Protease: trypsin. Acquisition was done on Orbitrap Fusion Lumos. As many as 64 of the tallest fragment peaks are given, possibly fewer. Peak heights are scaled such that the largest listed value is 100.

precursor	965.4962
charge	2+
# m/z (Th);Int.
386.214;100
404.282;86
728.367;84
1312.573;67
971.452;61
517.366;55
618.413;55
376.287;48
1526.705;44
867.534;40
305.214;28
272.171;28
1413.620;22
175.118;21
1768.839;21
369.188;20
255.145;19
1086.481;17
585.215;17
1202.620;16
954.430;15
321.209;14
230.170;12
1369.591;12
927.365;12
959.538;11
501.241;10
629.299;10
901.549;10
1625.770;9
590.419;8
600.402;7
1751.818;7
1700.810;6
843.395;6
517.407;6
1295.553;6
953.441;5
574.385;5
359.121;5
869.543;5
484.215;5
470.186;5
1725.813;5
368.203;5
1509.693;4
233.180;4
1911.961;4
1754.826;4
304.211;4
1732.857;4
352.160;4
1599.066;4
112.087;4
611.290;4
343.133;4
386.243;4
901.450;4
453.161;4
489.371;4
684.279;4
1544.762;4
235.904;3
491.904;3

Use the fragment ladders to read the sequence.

Precursor record: m/z 965.4962 | charge 2+ | neutral mass 1928.978 Da.

y ladder as read from the C-terminus, with water plus a proton (19.018) as the base:
y1 175.118: +156.100 = R
y2 272.171: +97.053 = P
y3 386.214: +114.043 = N
y4 501.241: +115.027 = D
y5 629.299: +128.058 = Q
y6 728.367: +99.068 = V
y7 843.395: +115.028 = D
y8 971.452: +128.057 = Q
y9 1086.481: +115.029 = D
y11 1312.573: +226.092 = a gap that could be E + P
y12 1413.620: +101.047 = T
y13 1526.705: +113.085 = L/I
What remains between the final y ion and the whole peptide (MH+)? 403.28 = V with the terminal +304.21

We read the b series from the N-terminus, starting from a proton (1.007):
b1 404.282: +403.275 = V with the terminal +304.21
b2 517.366: +113.084 = L/I
b3 618.413: +101.047 = T
b(n) 959.538: +341.125 = an unassigned stretch
b(n) 1202.620: +243.082 = a gap that could be D + Q, or E + N, or G + W
b(n) 1544.762: +342.142 = an unassigned stretch
The gap from the last b ion to the whole peptide (MH+, less water) is 367.21, which corresponds to an unassigned stretch

These steps get as far as (+304.21)-VLT[226.092 Da]DQDVQDNPR, leaving the gaps open. Any L could be I.

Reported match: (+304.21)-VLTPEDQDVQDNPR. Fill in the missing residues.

226.092: PE, 226.095 by calculation
The whole peptide comes to 1928.976 Da, against 1928.978 measured.

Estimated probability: 0.99
Matched peaks:
| m/z | ion |
|---|---|
| 112.087 | Imm-R-NH3 |
| 175.118 | y1 |
| 255.145 | y2-NH3 |
| 272.171 | y2 |
| 305.214 | whole tag |
| 359.121 | internal DQD |
| 368.203 | y3-H2O |
| 369.188 | y3-NH3 |
| 376.287 | a1 |
| 386.214 | y3 |
| 404.282 | b1 |
| 470.186 | internal PEDQ |
| 484.215 | y4-NH3 |
| 489.371 | a2 |
| 501.241 | y4 |
| 517.366 | b2 |
| 585.215 | internal PEDQD |
| 590.419 | a3 |
| 600.402 | b3-H2O |
| 611.290 | y5-H2O |
| 618.413 | b3 |
| 629.299 | y5 |
| 684.279 | internal PEDQDV |
| 728.367 | y6 |
| 843.395 | y7 |
| 953.441 | y8-H2O |
| 954.430 | y8-NH3 |
| 959.538 | b6 |
| 971.452 | y8 |
| 1086.481 | y9 |
| 1202.620 | b8 |
| 1295.553 | y11-NH3 |
| 1312.573 | y11 |
| 1413.620 | y12 |
| 1526.705 | y13 |
| 1544.762 | b11 |